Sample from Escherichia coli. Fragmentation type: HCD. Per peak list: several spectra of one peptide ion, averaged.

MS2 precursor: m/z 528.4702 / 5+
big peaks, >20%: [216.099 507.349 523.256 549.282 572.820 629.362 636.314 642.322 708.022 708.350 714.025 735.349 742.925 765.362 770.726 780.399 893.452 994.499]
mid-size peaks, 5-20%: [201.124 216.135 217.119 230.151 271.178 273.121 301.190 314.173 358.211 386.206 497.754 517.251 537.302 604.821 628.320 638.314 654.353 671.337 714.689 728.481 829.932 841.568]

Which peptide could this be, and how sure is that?
ISGAGIQESHVHDVTITKESPNYR (prob. 0.99)

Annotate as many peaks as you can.
765.362 [y6]; 636.314 [y5]; 994.499 [y8]; 770.726 [y20+++]; 549.282 [y4]; 893.452 [y7]; 216.099 [internal-SGA]; 780.399 [y13++]; 714.025 [y18+++]; 273.121 [internal-SGAG]; 201.124 [b2]; 358.211 [a5]; 671.337 [y17+++]; 230.151 [a3]; 604.821 [y10++]; 497.754 [y8++]; 628.320 [y16+++]; 386.206 [b5]; 654.353 [y11++]; 829.932 [y14++]

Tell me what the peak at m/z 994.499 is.
m/z 994.499 is due to y8, that is, the last 8 residues (TKESPNYR), charge 1+.

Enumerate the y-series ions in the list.
y4, y5, y6, y7, y8, y10, y11, y13, y14, y16, y17, y18 and y20.

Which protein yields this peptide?
Inosine-5'-monophosphate dehydrogenase (guaB, P0ADG7), residues 462 to 485.